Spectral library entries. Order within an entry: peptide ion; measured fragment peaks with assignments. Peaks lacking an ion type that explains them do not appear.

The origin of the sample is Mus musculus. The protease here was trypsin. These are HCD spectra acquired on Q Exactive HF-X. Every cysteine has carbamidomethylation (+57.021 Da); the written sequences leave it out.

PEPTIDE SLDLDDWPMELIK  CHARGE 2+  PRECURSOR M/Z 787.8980
> 129.103 35 y1-H2O
> 147.113 25 y1
> 173.129 100 a2
> 201.124 62 b2
> 316.150 65 b3
> 730.420 63 y6
> 916.490 32 y7
> 1031.525 21 y8
> 1146.541 33 y9
> 1374.665 21 y11
Posterior probability: 0.90